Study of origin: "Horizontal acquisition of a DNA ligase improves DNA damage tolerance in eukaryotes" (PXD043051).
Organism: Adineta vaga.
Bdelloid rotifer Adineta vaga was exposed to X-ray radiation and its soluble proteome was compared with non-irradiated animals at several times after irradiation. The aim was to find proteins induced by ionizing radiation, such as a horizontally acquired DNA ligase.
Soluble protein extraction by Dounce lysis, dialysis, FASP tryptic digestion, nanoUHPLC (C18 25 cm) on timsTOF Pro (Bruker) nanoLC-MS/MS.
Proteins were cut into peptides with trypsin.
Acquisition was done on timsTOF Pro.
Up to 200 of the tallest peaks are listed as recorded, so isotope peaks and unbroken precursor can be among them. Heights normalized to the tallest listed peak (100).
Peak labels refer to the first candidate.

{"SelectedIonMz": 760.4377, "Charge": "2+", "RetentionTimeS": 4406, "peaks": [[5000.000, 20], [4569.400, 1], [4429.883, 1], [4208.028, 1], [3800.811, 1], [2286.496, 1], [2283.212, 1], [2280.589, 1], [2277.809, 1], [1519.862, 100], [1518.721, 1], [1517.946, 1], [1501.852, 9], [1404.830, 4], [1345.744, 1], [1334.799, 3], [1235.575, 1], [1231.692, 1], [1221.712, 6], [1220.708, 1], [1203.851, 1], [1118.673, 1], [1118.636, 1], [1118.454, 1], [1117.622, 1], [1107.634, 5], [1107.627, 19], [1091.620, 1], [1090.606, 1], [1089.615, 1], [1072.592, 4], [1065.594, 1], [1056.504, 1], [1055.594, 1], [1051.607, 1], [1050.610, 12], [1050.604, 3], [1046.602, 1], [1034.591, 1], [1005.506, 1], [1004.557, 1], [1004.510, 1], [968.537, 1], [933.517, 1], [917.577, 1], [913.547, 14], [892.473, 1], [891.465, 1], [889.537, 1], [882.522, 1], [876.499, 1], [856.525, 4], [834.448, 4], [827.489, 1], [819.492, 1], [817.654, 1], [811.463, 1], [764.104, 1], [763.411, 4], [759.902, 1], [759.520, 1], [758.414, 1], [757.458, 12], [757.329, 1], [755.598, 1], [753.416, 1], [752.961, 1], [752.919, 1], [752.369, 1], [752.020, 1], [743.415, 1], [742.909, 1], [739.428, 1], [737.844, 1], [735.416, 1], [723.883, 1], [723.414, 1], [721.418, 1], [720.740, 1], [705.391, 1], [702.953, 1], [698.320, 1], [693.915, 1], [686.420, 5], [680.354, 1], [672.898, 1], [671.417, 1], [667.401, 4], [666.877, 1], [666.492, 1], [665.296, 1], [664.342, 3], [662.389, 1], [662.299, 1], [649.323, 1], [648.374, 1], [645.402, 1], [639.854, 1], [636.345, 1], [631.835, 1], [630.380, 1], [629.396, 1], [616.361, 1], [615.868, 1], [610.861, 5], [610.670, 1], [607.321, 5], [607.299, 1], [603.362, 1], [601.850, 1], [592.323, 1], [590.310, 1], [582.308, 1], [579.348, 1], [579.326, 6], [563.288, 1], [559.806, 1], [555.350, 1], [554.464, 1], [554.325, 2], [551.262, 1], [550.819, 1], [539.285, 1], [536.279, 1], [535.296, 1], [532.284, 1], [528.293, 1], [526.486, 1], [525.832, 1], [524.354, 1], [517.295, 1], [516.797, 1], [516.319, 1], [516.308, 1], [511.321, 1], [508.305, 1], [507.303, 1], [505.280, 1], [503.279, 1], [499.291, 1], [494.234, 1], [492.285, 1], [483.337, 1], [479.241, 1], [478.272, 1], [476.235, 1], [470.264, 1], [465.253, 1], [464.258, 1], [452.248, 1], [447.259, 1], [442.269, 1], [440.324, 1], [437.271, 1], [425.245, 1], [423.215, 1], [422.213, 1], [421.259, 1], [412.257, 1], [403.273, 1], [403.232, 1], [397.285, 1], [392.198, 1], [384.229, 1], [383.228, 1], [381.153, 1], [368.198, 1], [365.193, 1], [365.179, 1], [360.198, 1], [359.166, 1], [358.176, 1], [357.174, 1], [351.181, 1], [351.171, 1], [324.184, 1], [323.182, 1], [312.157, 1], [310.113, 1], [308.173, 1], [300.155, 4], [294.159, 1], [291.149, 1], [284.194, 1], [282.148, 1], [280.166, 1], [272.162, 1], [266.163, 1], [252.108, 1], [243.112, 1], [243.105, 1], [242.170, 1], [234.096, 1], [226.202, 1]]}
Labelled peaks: prec = 1519.862, y11 = 1107.627, y9 = 913.547, y7 = 757.458, a6 = 579.326, y12^2+ = 610.861, y6 = 686.420, b6 = 607.321, b8 = 763.411, y14 = 1404.830, y8 = 856.525, y13^2+ = 667.401, b3 = 300.155, b9 = 834.448, b7 = 664.342, y10 = 1050.604, y10 13C = 1051.607, y3 = 403.232, b11 = 1004.557, a8 = 735.416, y12 = 1220.708, y4 = 516.319, y5 = 629.396, y12-H2O^2+ = 601.850, int(GHG) = 252.108, b5 = 470.264, b14 = 1345.744, a7 = 636.345, y11-H2O = 1089.615, a3 = 272.162, b10 = 891.465, a5 = 442.269, int(LGHG) = 365.193, int(LLGH) = 421.259, b5-H2O = 452.248, b10 13C = 892.473, int(LGH) = 308.173, y10-NH3^2+ = 517.295, y4-NH3 = 499.291, b13^2+ = 615.868, y10-H2O^2+ = 516.797, b3-H2O = 282.148, y14-H2O^2+ = 693.915
Ranking:
1) DALLGHGVAGILLDR: 0.99
Molecular formula: C67H114N20O20
Precursor mass error: +5.9 ppm
Intensity explained: 68%
Cleavages seen: 14 of 14
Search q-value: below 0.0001